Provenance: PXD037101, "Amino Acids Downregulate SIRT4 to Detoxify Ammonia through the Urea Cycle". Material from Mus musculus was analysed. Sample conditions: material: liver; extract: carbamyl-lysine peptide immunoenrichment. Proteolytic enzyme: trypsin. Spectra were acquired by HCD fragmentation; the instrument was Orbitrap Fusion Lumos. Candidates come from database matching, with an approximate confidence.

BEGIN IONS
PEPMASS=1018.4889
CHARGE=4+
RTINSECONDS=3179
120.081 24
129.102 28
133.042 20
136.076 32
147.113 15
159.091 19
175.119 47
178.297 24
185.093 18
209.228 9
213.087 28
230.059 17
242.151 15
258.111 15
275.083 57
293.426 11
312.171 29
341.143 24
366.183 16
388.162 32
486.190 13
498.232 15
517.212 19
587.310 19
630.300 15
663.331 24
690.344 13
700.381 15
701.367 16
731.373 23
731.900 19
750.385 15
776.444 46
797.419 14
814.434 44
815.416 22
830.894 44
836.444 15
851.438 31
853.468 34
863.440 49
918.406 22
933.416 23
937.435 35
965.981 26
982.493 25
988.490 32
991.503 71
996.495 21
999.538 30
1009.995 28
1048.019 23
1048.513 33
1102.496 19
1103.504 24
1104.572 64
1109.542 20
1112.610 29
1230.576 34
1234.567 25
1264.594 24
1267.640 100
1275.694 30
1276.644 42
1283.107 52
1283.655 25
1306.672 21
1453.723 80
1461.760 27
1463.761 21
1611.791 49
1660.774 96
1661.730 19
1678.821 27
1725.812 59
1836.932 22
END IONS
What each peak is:
| m/z | ion |
|---|---|
| 175.119 | y1 |
| 587.310 | y4 |
| 700.381 | y5 |
| 814.434 | y6 |
| 1678.821 | y12 |
| 1836.932 | y14 |
| 1048.513 | y16^2 |
| 1234.567 | y19^2 |
| 1283.107 | y20^2 |
| 275.083 | b2 |
| 388.162 | b3 |
| 517.212 | b4 |
| 630.300 | b5 |
| 498.232 | b8^2 |
| 797.419 | y6-17 |
| 133.042 | a1 |
| 120.081 | Imm-F |
| 136.076 | Imm-Y |
| 159.091 | Imm-W |
Assignment: C[+57.0215]NLEIIDHIVGNQPDQEMQSASEWYLK[+58.0055]NLQFHR
Certainty: 35%
Observed mass: 4069.926 Da